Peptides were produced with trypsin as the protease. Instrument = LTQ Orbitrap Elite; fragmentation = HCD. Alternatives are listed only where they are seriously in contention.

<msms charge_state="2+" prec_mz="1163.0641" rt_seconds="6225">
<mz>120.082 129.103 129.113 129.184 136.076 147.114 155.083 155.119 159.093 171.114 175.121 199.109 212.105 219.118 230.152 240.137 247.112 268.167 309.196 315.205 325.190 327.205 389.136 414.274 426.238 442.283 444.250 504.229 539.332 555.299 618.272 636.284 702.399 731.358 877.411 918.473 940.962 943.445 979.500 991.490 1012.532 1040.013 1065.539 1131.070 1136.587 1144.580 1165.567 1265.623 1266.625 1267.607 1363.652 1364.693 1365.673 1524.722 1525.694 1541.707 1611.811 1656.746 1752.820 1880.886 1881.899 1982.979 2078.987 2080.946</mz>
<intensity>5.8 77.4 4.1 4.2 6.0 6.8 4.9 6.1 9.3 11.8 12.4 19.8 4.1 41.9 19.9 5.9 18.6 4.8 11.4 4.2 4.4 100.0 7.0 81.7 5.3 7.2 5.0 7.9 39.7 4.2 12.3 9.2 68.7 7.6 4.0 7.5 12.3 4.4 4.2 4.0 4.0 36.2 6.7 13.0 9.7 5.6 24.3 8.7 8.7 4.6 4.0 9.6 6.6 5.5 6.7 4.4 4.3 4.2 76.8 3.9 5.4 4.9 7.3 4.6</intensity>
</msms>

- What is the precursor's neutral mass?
  2324.114 Da, i.e. (m/z − 1.00728) × 2.

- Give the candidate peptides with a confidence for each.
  {"M(ox)VPTKPMC(cam)VEAFTDYPPLGR": "very strong, 99%"}

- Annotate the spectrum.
  120.08: imm F; 129.11: imm R; 136.08: imm Y; 171.11: LG internal; 175.12: y1; 199.11: PT internal; 219.12: a2; 230.15: TK internal; 247.11: b2; 268.17: PLG internal; 309.20: PTK-18 internal; 327.21: PTK internal; 389.14: PMC(cam) internal; 442.28: y4; 539.33: y5; 555.30: b5-18; 702.40: y6; 918.47: y8; 940.96: y16^2; 991.49: y17^2; 1040.01: y18^2; 1065.54: y9; 1131.07: parent-64^2; 1136.59: y10; 1265.62: y11; 1266.63: y11 M+1; 1364.69: y12; 1524.72: y13; 1752.82: y15

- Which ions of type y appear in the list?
  y1, y4, y5, y6, y8, y9, y10, y11, y12, y13, y15, y16, y17 and y18.